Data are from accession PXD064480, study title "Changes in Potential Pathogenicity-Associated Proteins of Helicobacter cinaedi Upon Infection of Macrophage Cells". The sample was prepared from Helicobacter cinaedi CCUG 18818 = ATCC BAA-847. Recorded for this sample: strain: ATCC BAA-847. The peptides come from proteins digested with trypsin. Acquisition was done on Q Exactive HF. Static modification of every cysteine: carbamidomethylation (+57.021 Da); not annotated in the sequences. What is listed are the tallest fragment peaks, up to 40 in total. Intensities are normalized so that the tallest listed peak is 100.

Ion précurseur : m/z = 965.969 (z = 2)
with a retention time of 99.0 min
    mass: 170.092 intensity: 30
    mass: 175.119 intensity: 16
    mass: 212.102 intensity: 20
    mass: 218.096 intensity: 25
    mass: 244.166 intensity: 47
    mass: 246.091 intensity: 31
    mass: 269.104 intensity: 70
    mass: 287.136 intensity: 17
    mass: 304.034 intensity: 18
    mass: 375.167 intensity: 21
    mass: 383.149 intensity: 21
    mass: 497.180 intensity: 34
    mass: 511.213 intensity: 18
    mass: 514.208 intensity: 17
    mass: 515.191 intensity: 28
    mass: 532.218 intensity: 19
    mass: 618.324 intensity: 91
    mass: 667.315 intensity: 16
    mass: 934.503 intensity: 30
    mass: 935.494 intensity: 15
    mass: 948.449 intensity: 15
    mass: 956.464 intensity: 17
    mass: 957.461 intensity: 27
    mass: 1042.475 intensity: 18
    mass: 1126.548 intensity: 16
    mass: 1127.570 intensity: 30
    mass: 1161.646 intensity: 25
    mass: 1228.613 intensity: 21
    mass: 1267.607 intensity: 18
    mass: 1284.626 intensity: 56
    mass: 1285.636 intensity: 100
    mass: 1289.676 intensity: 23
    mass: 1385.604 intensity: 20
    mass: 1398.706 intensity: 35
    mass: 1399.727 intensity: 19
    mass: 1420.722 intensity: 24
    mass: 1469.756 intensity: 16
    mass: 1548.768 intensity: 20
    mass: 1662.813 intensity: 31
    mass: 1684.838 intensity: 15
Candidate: MHNQMQNIFLEQIER
Estimated confidence: 99%
Elemental formula: C82H131N25O25S2 | Intensity explained: 29% | Bond coverage: 7 of 14 | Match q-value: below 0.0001 | From protein: AAA family ATPase (HCBAA847_1706, A0AAI8QGR6) | Residues: 454-468 | Organism: Helicobacter cinaedi | Stretches of unproven order: M1-H2, N7-I8, F9-E14
Annotation:
m/z 175.12: y1
m/z 269.10: b2
m/z 287.14: y2-NH3
m/z 383.15: b3
m/z 511.21: b4
m/z 934.50: y7
m/z 957.46: precursor-NH3++
m/z 1161.65: y9
m/z 1289.68: y10
m/z 1420.72: y11
m/z 1548.77: y12
m/z 1662.81: y13